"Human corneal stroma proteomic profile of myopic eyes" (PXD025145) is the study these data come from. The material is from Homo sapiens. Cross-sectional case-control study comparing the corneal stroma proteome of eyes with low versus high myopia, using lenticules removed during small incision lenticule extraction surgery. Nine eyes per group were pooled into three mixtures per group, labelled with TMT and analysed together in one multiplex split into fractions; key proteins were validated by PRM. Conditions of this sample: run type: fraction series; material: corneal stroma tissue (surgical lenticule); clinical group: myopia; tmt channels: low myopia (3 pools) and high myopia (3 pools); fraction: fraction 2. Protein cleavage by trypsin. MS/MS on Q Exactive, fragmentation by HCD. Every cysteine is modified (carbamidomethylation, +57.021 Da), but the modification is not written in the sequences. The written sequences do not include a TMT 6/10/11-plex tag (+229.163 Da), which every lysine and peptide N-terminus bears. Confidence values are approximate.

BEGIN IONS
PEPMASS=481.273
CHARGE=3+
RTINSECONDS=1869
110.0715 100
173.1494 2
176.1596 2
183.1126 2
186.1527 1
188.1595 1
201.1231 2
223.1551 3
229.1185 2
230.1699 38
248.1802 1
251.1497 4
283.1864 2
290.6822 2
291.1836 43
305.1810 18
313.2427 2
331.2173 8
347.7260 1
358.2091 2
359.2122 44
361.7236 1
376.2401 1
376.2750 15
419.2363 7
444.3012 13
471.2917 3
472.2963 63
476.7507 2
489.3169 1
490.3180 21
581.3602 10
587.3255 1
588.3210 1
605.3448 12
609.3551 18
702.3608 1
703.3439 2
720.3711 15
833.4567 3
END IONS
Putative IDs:
#1 ELHLDN[Deamidated]NK (0.99)
Mods: deamidation on N6
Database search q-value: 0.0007
Order not shown by the fragments: none
What each peak is: [(110.0715, "imm. H"), (201.1231, "LD-CO internal"), (223.1551, "LH-CO internal"), (229.1185, "LD internal"), (230.1699, "cleaved tag"), (251.1497, "LH internal"), (305.1810, "b3^2+"), (331.2173, "a1"), (359.2122, "b1"), (361.7236, "b4^2+"), (376.2750, "y1"), (419.2363, "b5^2+"), (444.3012, "a2"), (472.2963, "b2"), (476.7507, "b6^2+"), (490.3180, "y2"), (581.3602, "a3"), (588.3210, "y3-NH3"), (605.3448, "y3"), (609.3551, "b3"), (702.3608, "y4-H2O"), (703.3439, "y4-NH3"), (720.3711, "y4"), (833.4567, "y5")]